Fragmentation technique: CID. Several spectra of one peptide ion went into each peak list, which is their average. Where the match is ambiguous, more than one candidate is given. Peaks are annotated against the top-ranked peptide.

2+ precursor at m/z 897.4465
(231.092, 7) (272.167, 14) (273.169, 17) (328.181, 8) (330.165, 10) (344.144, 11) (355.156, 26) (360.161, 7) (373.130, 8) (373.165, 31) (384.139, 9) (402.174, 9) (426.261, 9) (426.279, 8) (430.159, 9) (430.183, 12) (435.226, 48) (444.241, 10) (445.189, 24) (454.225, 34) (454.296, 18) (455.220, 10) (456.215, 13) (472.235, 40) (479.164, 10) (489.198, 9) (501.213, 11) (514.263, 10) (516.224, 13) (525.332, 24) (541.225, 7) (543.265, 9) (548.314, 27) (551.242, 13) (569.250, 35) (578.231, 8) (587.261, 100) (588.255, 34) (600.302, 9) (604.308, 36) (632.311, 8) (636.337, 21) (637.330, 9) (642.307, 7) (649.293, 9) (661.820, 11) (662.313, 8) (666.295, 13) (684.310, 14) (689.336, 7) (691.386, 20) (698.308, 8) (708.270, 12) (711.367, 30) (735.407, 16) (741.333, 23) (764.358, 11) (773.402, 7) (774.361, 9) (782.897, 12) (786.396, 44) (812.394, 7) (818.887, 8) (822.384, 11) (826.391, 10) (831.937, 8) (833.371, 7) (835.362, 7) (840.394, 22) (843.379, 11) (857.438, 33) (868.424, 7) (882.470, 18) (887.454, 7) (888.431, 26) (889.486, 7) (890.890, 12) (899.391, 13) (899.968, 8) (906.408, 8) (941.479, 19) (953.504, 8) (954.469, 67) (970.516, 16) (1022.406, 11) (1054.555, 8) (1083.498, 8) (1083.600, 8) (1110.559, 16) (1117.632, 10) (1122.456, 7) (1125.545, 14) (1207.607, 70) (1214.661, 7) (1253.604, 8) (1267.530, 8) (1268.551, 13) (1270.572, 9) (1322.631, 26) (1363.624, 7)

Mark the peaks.
TE internal = 231.092, y2 = 272.167, TEV internal = 330.165, EVD internal = 344.144, b4-H2O = 355.156, b4 = 373.165, y3 = 435.226, a5 = 444.241, TEVD internal = 445.189, b5-H2O = 454.225, b5-H2O M+1 = 455.220, b5 = 472.235, y4 = 548.314, b6-H2O = 569.250, b6 = 587.261, b6 M+1 = 588.255, y10(2+) = 604.308, y11(2+) = 661.820, y11(2+) M+1 = 662.313, b7-H2O = 666.295, b7 = 684.310, y5 = 711.367, b8 = 741.333, a9 = 812.394, b9-H2O = 822.384, y14(2+) = 826.391, b9 = 840.394, precursor-H2O(2+) = 888.431, y7 = 954.469, b11 = 1083.498, y9 = 1110.559, y10 = 1207.607, y11 = 1322.631

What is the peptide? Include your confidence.
AATEVDPGVGWYLYPR (prob. 99%)

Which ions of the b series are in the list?
b4, b5, b6, b7, b8, b9 and b11.